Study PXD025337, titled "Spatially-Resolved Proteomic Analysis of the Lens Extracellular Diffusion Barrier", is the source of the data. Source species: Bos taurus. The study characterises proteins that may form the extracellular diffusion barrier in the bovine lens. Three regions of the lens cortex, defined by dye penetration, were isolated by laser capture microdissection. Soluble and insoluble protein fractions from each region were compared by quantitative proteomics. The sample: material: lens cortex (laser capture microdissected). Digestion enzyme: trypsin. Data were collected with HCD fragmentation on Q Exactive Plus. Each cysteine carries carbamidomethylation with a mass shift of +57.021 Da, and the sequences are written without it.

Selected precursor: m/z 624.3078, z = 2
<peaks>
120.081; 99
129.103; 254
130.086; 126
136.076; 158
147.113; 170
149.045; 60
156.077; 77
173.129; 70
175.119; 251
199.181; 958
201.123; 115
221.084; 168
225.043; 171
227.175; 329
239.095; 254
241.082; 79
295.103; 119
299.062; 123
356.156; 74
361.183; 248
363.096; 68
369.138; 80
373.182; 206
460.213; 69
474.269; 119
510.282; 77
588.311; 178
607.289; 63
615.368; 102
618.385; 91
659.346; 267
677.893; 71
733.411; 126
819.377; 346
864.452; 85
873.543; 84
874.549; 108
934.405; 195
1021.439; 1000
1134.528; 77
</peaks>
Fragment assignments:
173.129 int(LS-CO)
175.119 y1
199.181 a2
201.123 int(LS)
227.175 b2
361.183 y3
363.096 int(SDC)
474.269 y4
588.311 y5
659.346 y6
819.377 y7
934.405 y8
1021.439 y9
1134.528 y10
Interpretation: LLSDCANIGER (99%)
PTMs: only the fixed ones; Elemental formula: C50H86N16O19S; Calculated monoisotopic mass: 1246.5976 Da; Matched intensity: 58%; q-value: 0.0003; From protein: Beta-crystallin A2 (CRYBA2, P26444); Location: 29-39; Neutral mass: 1246.601 Da